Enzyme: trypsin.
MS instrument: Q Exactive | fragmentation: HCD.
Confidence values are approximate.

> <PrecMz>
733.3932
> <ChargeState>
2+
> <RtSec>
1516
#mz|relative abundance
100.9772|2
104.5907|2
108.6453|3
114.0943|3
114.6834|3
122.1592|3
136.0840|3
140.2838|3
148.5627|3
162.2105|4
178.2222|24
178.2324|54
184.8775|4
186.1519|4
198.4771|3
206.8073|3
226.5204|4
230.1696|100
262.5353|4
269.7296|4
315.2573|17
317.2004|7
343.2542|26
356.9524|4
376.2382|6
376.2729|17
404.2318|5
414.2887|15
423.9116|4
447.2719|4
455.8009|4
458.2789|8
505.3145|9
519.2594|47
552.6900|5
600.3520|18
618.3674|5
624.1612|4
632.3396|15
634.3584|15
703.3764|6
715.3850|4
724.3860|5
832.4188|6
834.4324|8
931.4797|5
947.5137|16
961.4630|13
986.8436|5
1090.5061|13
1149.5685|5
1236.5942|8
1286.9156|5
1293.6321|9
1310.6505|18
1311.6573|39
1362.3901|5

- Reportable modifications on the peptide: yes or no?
  Yes, the peptide carries a TMT 6/10/11-plex tag on the N-terminus and a TMT 6/10/11-plex tag on K9.

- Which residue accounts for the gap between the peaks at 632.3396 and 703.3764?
  Measured gap 71.0368 versus residue mass 71.0371: a match to alanine (A).

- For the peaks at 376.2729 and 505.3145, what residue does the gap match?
  The match is glutamate (E): gap 129.0416, residue mass 129.0426.

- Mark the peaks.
  376.2729 [y1 +K[+229.1629]]; 505.3145 [y2 +E]; 634.3584 [y3 +E]; 834.4324 [y5 +AE]; 947.5137 [y6 +L]; 1149.5685 [y8 +SD]; 317.2004 [b1 +[+229.1629]-S]; 404.2318 [b2 +S]; 519.2594 [b3 +D]; 632.3396 [b4 +L]; 703.3764 [b5 +A]; 832.4188 [b6 +E]; 961.4630 [b7 +E]; 1090.5061 [b8 +E]; 376.2382 [a2]; 724.3860 [precursor-H2O++]; 230.1696 [cleaved tag]

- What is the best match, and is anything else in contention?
  [+229.1629]-SSDLAEEEK[+229.1629] [confident, 99%]

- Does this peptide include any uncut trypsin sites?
  None were missed.

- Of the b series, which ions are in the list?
  b1, b2, b3, b4, b5, b6, b7 and b8.

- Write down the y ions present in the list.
  y1, y2, y3, y5, y6 and y8.